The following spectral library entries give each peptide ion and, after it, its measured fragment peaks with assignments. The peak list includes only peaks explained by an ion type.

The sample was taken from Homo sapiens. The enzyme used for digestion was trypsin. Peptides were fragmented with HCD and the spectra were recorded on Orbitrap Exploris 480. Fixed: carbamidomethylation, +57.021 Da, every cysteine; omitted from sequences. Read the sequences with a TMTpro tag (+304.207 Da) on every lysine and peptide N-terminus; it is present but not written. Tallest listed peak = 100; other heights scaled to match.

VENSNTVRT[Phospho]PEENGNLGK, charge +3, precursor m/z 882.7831
#1 305.215|36 (cleaved tag)
#2 376.289|13 (a1)
#3 404.284|22 (b1)
#4 451.320|31 (y1)
#5 508.342|33 (y2)
#6 533.328|15 (b2)
#7 602.835|16 (b8^2+)
#8 621.424|16 (y3)
#9 644.352|95 (b9-H3PO4^2+)
#10 647.367|11 (b3)
#11 757.403|6 (b11-H3PO4^2+)
#12 792.492|13 (y5)
#13 848.441|12 (b5)
#14 850.127|100 (precursor-H3PO4^3+)
#15 870.910|7 (b12^2+)
#16 906.533|10 (y6)
#17 949.500|8 (b6)
#18 964.473|8 (b15-H3PO4^2+)
#19 1035.580|12 (y7)
#20 1048.558|11 (b7)
#21 1244.650|7 (y9-NH3)
#22 1261.672|51 (y9)
#23 1287.703|12 (b9-H3PO4)
ID confidence: confident

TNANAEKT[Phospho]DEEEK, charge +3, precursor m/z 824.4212
#1 305.214|53 (cleaved tag)
#2 406.261|21 (b1)
#3 451.320|82 (y1)
#4 520.305|16 (b2)
#5 563.347|7 (a3)
#6 580.363|14 (y2)
#7 591.342|20 (b3)
#8 669.389|15 (b7^2+)
#9 705.385|22 (b4)
#10 709.406|15 (y3)
#11 710.906|14 (b8-H3PO4^2+)
#12 734.908|8 (y7-H3PO4^2+)
#13 759.402|7 (b5-NH3)
#14 768.419|14 (b9-H3PO4^2+)
#15 776.424|16 (b5)
#16 791.762|51 (precursor-H3PO4^3+)
#17 792.097|100 (precursor-H3PO4^3+ iso1)
#18 820.439|13 (y4-H2O)
#19 838.445|29 (y4)
#20 897.464|7 (b11-H3PO4^2+)
#21 905.463|26 (b6)
#22 953.475|16 (y5)
#23 1036.507|24 (y6-H3PO4)
ID confidence: confident

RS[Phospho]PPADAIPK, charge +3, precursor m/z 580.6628
#1 265.672|6 (b2-H3PO4^2+)
#2 274.690|17 (y2^2+)
#3 284.125|5 (int PAD)
#4 305.214|28 (cleaved tag)
#5 314.661|6 (b2^2+)
#6 355.162|7 (int PADA)
#7 381.178|8 (int PPAD)
#8 451.320|45 (y1)
#9 452.215|7 (int PPADA)
#10 455.757|10 (b6-H3PO4^2+)
#11 461.312|6 (b1)
#12 491.276|5 (b7-H3PO4^2+)
#13 504.746|20 (b6^2+)
#14 530.336|43 (b2-H3PO4)
#15 540.265|8 (b7^2+)
#16 548.374|100 (y2)
#17 556.833|6 (y8^2+)
#18 557.333|6 (y8^2+ iso1)
#19 565.299|5 (int PPADAI)
#20 627.390|10 (b3-H3PO4)
#21 661.457|6 (y3)
#22 910.508|5 (b6-H3PO4)
#23 981.544|4 (b7-H3PO4)
#24 1008.482|5 (b6)
ID confidence: confident

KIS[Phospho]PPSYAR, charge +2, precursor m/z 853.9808
#1 136.076|5 (Imm-Y)
#2 175.119|20 (y1)
#3 246.157|4 (y2)
#4 305.215|12 (cleaved tag)
#5 593.308|4 (y5)
#6 672.347|6 (y6-H2O)
#7 673.337|9 (y6-NH3)
#8 690.357|100 (y6)
#9 709.524|6 (a1)
#10 737.516|21 (b1)
#11 759.382|5 (y7-H3PO4)
#12 804.992|10 (precursor-H3PO4^2+)
#13 850.601|6 (b2)
#14 872.461|6 (y8-H3PO4)
#15 919.621|46 (b3-H3PO4)
ID confidence: confident